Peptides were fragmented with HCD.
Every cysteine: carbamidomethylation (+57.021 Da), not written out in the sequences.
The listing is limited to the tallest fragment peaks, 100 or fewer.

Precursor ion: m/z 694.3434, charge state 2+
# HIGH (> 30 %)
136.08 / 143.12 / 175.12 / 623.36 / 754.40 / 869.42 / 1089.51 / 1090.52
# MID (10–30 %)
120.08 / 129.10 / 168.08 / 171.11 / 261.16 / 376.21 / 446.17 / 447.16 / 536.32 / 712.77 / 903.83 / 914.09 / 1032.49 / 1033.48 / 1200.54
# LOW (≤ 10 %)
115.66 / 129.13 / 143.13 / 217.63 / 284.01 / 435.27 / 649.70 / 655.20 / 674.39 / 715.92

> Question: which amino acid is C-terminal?
Arginine [R].

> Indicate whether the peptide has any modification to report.
The answer is no.

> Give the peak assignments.
- y1, 175.12
- y3, 435.27
- y4, 536.32
- y5, 623.36
- y6, 754.40
- y7, 869.42
- y8, 1032.49
- y9, 1089.51
- b2, 171.11
- y10-NH3, 1200.54
- a2, 143.12
- int(FI), 261.16
- immonium F, 120.08
- immonium Y, 136.08

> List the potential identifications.
GLQGYDMSTFIR
Match confidence: 0.99

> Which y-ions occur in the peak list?
y1, y3, y4, y5, y6, y7, y8 and y9.

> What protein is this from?
Phosphatidylinositol-binding clathrin assembly protein (PICALM, Q13492), residues 114 to 125.